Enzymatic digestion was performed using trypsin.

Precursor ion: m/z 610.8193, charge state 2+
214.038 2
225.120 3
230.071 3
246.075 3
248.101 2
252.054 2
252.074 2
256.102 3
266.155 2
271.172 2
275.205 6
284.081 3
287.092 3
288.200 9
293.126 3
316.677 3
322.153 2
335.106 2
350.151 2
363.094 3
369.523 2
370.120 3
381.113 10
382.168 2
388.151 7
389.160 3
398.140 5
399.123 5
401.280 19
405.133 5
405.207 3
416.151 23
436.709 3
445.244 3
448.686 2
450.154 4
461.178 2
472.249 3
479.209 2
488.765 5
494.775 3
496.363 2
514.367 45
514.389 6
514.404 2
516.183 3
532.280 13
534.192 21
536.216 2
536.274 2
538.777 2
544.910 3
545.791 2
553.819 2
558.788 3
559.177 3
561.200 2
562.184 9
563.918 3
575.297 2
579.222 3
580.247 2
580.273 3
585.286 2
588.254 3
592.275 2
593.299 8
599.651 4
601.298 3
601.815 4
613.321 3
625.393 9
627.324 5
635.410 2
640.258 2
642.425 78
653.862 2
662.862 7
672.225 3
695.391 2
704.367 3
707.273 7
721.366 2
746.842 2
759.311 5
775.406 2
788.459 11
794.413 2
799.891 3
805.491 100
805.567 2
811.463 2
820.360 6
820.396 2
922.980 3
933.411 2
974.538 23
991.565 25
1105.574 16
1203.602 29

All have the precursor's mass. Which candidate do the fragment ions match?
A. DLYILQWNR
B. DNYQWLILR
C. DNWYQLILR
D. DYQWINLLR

C, that is, DNWYQLILR. Per candidate, the matched b and y ions number 0 for A, 6 for B, 10 for C and 3 for D.

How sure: almost certain, 99%
Annotated peaks: b2 (230.07); y2-17 (271.17); y2 (288.20); a3 (388.15); b3-18 (398.14); b3-17 (399.12); y3 (401.28); internal YQL (405.21); b3 (416.15); y4 (514.37); b4-18 (561.20); b4-17 (562.18); b4 (579.22); precursor-18^2+ (601.82); y5-17 (625.39); y5 (642.43); b5 (707.27); y6-17 (788.46); y6 (805.49); b6 (820.36); y7-17 (974.54); y7 (991.57)